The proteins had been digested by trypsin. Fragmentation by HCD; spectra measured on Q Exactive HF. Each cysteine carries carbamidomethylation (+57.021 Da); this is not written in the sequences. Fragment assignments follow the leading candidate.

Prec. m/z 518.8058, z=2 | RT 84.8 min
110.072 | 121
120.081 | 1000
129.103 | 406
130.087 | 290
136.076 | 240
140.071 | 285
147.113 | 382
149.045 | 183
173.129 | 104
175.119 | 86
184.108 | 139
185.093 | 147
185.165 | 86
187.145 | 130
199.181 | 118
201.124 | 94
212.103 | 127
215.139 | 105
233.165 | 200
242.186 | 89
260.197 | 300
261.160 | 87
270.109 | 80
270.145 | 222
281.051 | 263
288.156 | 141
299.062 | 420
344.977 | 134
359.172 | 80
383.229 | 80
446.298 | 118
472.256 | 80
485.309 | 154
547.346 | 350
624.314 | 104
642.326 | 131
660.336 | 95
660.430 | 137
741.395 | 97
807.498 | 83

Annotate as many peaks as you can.
120.081 = imm F; 129.103 = y_1-H2O; 147.113 = y_1; 547.346 = y_5; 260.197 = y_2; 130.087 = y_1-NH3; 270.145 = TSV-H2O internal; 233.165 = FI-CO internal; 288.156 = TSV internal; 660.430 = y_6; 212.103 = b_2-H2O; 446.298 = y_4; 215.139 = y_4-NH3^2; 660.336 = b_6-H2O; 242.186 = y_2-H2O; 261.160 = FI internal; 807.498 = y_7; 359.172 = b_3-H2O; 472.256 = b_4-H2O

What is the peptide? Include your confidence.
#1 QTFITSVIK: 99%

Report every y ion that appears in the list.
y1, y2, y4, y5, y6 and y7.